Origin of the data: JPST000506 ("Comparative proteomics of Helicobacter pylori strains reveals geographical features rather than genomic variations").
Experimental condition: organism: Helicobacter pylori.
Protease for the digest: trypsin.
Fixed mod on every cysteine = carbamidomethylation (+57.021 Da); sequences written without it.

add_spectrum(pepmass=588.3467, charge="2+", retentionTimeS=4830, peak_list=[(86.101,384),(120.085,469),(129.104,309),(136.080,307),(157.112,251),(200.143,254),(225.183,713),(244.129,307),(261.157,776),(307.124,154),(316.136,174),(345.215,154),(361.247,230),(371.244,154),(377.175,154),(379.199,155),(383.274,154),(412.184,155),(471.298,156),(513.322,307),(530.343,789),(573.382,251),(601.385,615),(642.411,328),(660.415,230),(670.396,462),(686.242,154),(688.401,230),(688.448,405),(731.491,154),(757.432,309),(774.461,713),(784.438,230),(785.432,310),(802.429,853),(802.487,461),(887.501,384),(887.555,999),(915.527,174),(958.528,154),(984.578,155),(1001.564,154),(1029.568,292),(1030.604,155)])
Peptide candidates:
#1 RIIFASNLNK, 0.99
Calculated mass: 1174.6822 Da
Intensity explained: 49%
Backbone bonds with an ion: 7 of 9
Protein match: ATP-dependent Clp protease ATP-binding subunit ClpX (clpX, O25926)
Neutral mass: 1174.679 Da
Labelled peaks: y(1)-H2O+ at 129.104, y(2)-NH3+ at 244.129, y(2)+ at 261.157, b(3)+ at 383.274, b(4)-NH3+ at 513.322, b(4)+ at 530.343, a(5)+ at 573.382, b(5)+ at 601.385, a(6)+ at 660.415, b(6)-H2O+ at 670.396, b(6)+ at 688.401, a(7)+ at 774.461, b(7)-H2O+ at 784.438, b(7)-NH3+ at 785.432, b(7)+ at 802.429, b(8)+ at 915.527, y(9)-H2O+ at 1001.564, b(9)+ at 1029.568